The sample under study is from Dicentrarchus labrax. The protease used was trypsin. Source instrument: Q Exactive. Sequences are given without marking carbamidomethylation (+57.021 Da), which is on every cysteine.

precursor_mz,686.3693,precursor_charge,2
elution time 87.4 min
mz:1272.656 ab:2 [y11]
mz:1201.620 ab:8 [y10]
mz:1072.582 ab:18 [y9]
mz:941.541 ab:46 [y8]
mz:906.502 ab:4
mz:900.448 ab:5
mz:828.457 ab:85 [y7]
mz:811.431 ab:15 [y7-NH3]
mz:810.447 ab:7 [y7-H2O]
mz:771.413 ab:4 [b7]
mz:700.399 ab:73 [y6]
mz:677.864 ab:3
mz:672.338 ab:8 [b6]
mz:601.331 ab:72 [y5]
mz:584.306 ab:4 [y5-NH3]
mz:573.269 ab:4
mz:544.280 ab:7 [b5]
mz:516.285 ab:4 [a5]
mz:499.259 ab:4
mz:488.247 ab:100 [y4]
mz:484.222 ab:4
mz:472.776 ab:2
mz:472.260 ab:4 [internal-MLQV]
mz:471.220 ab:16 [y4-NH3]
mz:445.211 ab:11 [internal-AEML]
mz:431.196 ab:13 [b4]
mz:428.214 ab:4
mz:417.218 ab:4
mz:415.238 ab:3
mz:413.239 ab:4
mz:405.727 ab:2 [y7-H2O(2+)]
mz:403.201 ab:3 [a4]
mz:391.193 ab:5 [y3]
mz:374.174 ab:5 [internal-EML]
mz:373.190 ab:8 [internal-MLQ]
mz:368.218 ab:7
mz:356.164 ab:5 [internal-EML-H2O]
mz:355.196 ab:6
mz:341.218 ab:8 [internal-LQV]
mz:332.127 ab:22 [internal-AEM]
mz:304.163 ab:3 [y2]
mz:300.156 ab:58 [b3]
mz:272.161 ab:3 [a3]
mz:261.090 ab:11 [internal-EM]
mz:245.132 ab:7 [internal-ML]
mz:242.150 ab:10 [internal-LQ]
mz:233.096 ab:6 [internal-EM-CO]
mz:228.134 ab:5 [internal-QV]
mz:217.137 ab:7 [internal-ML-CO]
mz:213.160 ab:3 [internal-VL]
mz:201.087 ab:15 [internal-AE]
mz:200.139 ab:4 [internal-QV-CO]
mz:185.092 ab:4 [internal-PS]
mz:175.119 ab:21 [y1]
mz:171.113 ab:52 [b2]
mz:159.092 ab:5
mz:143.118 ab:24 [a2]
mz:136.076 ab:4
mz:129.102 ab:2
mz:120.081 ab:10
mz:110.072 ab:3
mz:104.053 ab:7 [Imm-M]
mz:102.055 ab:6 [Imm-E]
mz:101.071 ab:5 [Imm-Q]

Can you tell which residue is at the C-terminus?
Residue: arginine (R).

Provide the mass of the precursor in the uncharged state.
1370.724 Da, calculated as (m/z − 1.00728) × 2.

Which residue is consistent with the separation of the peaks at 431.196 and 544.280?
Gap of 113.084 observed, consistent with residue mass 113.084 for leucine or isoleucine (L/I).

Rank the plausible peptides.
VAEMLQVLPSER, 0.99

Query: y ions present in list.
y1, y2, y3, y4, y5, y6, y7, y8, y9, y10 and y11.

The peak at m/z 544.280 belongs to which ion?
m/z 544.280 is identified as b5, representing the first 5 residues (VAEML), charge 1+.